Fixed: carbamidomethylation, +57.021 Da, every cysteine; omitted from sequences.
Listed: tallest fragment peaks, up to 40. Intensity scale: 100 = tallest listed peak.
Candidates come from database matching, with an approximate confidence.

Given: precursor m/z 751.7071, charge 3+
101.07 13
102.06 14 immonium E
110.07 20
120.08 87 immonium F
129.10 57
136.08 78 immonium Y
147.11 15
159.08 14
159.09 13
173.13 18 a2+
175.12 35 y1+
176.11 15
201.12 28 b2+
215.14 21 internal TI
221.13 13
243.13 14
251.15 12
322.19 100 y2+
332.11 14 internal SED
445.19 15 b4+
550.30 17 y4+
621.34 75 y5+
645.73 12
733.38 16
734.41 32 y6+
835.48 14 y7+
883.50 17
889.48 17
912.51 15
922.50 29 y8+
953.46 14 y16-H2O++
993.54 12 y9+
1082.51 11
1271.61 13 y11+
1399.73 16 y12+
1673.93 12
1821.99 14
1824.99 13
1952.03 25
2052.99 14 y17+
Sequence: LSEDVFYKDYASTIAIDFR [0.99]
Theoretical neutral mass: 2252.1001 Da | Intensity explained: 66% | Stretches of unproven order: L1-S2, E3-D4, V5-Y7, D9-Y10, I16-D17

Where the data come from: The sample was prepared from Trypanosoma brucei. Sample conditions: material: cells; time: bloodstream form. The proteins had been digested by trypsin. Note that the instrument was Q Exactive. Note that fragments of known charge are reported as if singly charged.